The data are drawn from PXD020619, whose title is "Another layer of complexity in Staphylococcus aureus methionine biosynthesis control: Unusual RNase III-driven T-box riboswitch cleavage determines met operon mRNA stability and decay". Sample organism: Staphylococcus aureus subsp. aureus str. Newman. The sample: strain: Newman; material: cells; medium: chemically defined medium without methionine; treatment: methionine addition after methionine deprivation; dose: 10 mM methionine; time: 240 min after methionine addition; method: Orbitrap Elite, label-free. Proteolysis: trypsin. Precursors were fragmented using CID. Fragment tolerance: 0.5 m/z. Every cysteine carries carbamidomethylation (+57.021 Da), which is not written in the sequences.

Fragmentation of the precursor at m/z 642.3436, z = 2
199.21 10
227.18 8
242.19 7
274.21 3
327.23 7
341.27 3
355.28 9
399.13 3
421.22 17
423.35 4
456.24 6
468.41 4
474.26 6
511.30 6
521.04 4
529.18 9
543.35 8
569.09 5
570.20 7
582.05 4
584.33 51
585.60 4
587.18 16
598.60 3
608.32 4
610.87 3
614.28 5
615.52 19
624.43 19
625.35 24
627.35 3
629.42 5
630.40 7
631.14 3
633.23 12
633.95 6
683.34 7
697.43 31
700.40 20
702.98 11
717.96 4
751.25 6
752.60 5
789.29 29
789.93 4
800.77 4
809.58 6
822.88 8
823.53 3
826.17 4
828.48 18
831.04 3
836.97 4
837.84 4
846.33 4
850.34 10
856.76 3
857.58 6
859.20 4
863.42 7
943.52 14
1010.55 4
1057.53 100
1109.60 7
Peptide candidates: {"LINDMIYFVR": "99%"}
Modified residues: none; Molecular formula: C60H94N14O15S; Monoisotopic mass: 1282.6744 Da; Precursor error: -1.3 ppm; Explained intensity: 55%; Bonds covered: 8 of 9; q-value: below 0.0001; Protein match: DNA-directed DNA polymerase (dnaX, A0A0H3K6D2); Observed mass: 1282.673 Da
Fragment annotation: 199.21 -> a2 | 227.18 -> b2 | 274.21 -> y2 | 341.27 -> b3 | 421.22 -> y3 | 456.24 -> b4 | 529.18 -> y8(2+) | 570.20 -> b5-NH3 | 584.33 -> y4 | 587.18 -> b5 | 633.23 -> parent-H2O(2+) | 683.34 -> b6-NH3 | 697.43 -> y5 | 700.40 -> b6 | 828.48 -> y6 | 846.33 -> b7-NH3 | 863.42 -> b7 | 943.52 -> y7 | 1010.55 -> b8 | 1057.53 -> y8 | 1109.60 -> b9